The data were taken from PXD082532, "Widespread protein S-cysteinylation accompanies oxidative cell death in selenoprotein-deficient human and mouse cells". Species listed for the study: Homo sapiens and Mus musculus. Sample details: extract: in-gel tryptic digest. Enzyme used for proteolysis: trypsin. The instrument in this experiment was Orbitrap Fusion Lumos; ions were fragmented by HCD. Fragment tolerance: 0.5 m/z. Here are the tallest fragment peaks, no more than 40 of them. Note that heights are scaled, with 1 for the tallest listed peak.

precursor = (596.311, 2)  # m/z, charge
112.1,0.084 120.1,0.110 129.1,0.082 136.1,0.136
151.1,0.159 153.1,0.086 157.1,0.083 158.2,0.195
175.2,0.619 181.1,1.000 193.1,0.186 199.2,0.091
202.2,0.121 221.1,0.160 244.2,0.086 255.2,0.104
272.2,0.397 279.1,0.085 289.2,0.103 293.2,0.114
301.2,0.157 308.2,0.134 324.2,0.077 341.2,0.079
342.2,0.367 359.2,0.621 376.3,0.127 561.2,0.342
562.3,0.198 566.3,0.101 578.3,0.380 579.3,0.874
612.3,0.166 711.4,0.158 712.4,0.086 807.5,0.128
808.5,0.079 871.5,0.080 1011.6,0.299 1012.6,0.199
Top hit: LSASANM(+15.99)AAALR
Estimated confidence: moderate
Observed mass: 1190.607 Da
Peaks accounted for:
112.1,0.084[n/a] 120.1,0.110[n/a] 129.1,0.082[n/a] 136.1,0.136[n/a]
151.1,0.159[n/a] 153.1,0.086[n/a] 157.1,0.083[y1-H2O] 158.2,0.195[y1-NH3]
175.2,0.619[y1] 181.1,1.000[n/a] 193.1,0.186[n/a] 199.2,0.091[n/a]
202.2,0.121[n/a] 221.1,0.160[n/a] 244.2,0.086[a3] 255.2,0.104[n/a]
272.2,0.397[b3] 279.1,0.085[n/a] 289.2,0.103[n/a] 293.2,0.114[n/a]
301.2,0.157[n/a] 308.2,0.134[n/a] 324.2,0.077[n/a] 341.2,0.079[n/a]
342.2,0.367[n/a] 359.2,0.621[y3 or b4] 376.3,0.127[n/a] 561.2,0.342[n/a]
562.3,0.198[n/a] 566.3,0.101[n/a] 578.3,0.380[n/a] 579.3,0.874[n/a]
612.3,0.166[n/a] 711.4,0.158[n/a] 712.4,0.086[n/a] 807.5,0.128[n/a]
808.5,0.079[n/a] 871.5,0.080[n/a] 1011.6,0.299[n/a] 1012.6,0.199[n/a]